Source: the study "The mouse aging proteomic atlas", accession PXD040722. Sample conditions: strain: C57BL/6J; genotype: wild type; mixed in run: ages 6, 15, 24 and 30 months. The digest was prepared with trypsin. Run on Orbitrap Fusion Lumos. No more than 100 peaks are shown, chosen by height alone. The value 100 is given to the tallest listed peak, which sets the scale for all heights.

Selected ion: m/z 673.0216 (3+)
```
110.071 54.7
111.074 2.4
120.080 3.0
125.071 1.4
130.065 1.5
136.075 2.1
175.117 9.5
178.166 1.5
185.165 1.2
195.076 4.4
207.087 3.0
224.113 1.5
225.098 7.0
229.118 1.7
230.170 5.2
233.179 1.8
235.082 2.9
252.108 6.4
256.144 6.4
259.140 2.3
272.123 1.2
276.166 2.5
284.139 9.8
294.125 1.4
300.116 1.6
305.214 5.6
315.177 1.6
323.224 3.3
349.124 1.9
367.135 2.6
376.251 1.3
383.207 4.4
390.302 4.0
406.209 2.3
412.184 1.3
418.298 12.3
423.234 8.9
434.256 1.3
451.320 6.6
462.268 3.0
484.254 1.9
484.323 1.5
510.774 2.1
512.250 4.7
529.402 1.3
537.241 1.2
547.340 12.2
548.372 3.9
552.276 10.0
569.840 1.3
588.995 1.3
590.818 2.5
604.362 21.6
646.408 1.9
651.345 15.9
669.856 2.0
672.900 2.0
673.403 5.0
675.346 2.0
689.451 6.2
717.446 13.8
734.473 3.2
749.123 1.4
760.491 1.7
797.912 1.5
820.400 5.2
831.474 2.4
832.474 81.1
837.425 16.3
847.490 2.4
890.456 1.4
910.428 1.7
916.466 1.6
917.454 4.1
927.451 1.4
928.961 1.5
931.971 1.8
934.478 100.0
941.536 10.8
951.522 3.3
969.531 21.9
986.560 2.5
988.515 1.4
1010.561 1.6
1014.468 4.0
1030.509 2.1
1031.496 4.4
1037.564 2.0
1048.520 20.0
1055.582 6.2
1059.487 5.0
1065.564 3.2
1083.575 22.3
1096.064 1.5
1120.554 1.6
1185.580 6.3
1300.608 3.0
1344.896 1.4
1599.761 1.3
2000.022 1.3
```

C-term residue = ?
Arginine [R].

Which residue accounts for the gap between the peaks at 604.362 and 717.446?
Between the peaks lies a gap of 113.084, matching leucine or isoleucine (L/I), for which the residue mass is 113.084.

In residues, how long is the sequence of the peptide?
It has 14 residues.

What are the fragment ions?
934.478: y7, 832.474: b5, 110.071: Imm-H, 1083.575: b7, 969.531: b6, 604.362: b3, 1048.520: y8, 837.425: y6, 651.345: y5, 717.446: b4, 418.298: b1, 547.340: b2, 941.536: a6, 552.276: y4, 284.139: PW internal, 175.117: y1, 423.234: y3, 252.108: HN internal, 256.144: PW-CO internal, 1185.580: y9, 689.451: a4, 1055.582: a7, 305.214: tag ion, 820.400: y6-NH3, 512.250: PWVE internal, 383.207: PWV internal, 1031.496: y8-NH3, 917.454: y7-NH3, 390.302: a1, 951.522: b6-H2O, 1065.564: b7-H2O, 120.080: Imm-F, 1300.608: y10, 367.135: DHN internal, 276.166: y2, 590.818: b8++, 111.074: Imm-H isotope, 406.209: y3-NH3, 259.140: y2-NH3, 1030.509: y8-H2O, 675.346: b9-NH3++, 229.118: ID internal, 916.466: y7-H2O, 224.113: HN-CO internal, 797.912: b11++, 1599.761: y13

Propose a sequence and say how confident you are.
[TMTpro]-LEGIDHNPWVEFTR
Reliability: 99%
Not ruled out: n/a

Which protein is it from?
Kynurenine--oxoglutarate transaminase 1 (Kyat1, Q8BTY1), residues 10 to 23.

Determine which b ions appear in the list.
b1, b2, b3, b4, b5, b6, b7, b8 and b11.

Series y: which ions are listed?
y1, y2, y3, y4, y5, y6, y7, y8, y9, y10 and y13.